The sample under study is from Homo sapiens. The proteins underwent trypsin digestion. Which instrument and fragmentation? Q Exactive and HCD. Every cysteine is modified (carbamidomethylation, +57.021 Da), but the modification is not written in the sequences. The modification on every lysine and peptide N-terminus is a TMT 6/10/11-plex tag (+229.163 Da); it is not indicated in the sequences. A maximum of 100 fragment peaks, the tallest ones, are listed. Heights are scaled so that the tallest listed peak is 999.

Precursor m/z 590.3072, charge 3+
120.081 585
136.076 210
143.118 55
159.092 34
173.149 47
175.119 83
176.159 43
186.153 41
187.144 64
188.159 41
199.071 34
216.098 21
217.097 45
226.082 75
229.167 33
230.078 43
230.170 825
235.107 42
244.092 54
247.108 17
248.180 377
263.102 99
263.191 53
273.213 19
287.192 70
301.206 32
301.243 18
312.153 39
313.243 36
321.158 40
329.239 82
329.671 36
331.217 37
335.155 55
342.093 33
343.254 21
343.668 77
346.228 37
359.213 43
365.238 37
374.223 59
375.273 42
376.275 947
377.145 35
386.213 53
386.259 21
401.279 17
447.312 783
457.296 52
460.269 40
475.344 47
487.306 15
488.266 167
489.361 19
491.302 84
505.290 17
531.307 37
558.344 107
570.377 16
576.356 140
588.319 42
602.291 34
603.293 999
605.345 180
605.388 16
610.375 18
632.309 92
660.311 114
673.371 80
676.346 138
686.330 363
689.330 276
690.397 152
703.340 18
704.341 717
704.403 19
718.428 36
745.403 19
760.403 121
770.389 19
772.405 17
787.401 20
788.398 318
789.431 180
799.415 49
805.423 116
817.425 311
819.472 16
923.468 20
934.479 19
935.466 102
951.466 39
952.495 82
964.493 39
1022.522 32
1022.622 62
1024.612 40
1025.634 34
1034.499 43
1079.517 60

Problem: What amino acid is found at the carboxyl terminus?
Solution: K = lysine.

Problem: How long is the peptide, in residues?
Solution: Length: 12 residues.

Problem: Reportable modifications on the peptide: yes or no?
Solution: No, there is none to report.

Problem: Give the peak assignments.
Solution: 376.275: y1+, 447.312: y2+, 576.356: y3+, 690.397: y4+, 805.423: y5+, 952.495: y6+, 287.192: b1+, 374.223: b2+, 488.266: b3+, 603.293: b4+, 704.341: b5+, 817.425: b6+, 964.493: b7+, 1079.517: b8+, 558.344: y3-H2O+, 673.371: y4-NH3+, 788.398: y5-NH3+, 934.479: y6-H2O+, 935.466: y6-NH3+, 686.330: b5-H2O+, 799.415: b6-H2O+, 346.228: a2+, 460.269: a3+, 676.346: a5+, 789.431: a6+, 216.098: int NE-CO, 226.082: int NE-H2O, 230.078: int ND, 235.107: int FD-CO, 244.092: int NE, 263.102: int FD, 377.145: int FDN, 120.081: F immonium, 230.170: cleaved tag

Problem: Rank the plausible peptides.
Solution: GSNDTIFDNEAK
Posterior probability: 99%
Likely co-fragmented peptide: TEGDGVYTLNDK, 3+, precursor 590.65. Ions: 491.302: y2+, 605.345: y3+, 632.309: b4+, 689.330: b5+, 718.428: y4+, 819.472: y5+, 951.466: b7+